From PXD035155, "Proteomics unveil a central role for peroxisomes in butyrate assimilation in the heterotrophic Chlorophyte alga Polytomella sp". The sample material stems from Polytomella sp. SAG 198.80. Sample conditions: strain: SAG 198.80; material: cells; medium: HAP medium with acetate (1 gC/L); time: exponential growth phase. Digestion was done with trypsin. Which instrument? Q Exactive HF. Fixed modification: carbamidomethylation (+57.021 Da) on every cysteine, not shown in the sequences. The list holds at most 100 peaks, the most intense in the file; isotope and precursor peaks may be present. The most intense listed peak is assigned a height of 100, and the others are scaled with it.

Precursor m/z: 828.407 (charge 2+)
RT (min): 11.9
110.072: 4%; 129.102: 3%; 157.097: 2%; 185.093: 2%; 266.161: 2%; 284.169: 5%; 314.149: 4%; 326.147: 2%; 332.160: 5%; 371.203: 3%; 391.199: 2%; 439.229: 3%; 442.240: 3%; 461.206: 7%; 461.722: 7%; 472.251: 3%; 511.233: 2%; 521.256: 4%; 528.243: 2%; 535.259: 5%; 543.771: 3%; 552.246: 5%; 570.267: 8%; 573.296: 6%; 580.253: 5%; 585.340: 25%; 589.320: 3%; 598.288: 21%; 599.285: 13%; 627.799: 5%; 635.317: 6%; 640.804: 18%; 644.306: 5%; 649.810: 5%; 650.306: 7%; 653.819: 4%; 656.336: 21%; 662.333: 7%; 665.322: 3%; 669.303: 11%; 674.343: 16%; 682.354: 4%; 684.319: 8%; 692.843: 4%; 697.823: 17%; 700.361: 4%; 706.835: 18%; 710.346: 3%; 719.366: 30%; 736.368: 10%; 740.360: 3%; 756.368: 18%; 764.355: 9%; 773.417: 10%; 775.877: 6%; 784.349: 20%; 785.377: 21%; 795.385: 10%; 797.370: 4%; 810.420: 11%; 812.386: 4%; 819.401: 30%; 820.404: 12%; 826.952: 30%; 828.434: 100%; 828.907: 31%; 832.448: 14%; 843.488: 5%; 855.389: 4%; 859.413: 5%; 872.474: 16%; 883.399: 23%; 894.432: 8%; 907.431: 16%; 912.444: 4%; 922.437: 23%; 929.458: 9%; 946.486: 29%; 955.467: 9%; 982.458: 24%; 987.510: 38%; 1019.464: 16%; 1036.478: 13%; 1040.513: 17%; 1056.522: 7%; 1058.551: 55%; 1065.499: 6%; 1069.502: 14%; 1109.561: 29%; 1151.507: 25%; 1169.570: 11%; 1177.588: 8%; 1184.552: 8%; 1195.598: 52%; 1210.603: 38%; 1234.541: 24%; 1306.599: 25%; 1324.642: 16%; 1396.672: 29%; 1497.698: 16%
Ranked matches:
#1 SPFEHADVVTTTSHK (prob. 0.99)
Theoretical neutral mass: 1654.7951 Da
Explained intensity: 31%
Backbone bonds with an ion: 12 of 14
Residues the ladder does not order: S1-P2, H14-K15
Ion assignments: 110.072 = imm(H), 129.102 = y1-H2O, 157.097 = a2, 185.093 = b2, 266.161 = y2-H2O, 284.169 = y2, 314.149 = b3-H2O, 326.147 = internal TSH, 332.160 = b3, 371.203 = y3, 461.206 = b4, 472.251 = y4, 511.233 = internal PFEH, 521.256 = y10-NH3++, 573.296 = y5, 580.253 = b5-H2O, 653.819 = y12-H2O++, 656.336 = y6-H2O, 669.303 = b6, 674.343 = y6, 736.368 = y13++, 773.417 = y7, 775.877 = y14-H2O++, 819.401 = precursor-H2O++, 872.474 = y8, 883.399 = b8, 982.458 = b9, 987.510 = y9, 1058.551 = y10, 1065.499 = b10-H2O, 1177.588 = y11-H2O, 1184.552 = b11, 1195.598 = y11, 1324.642 = y12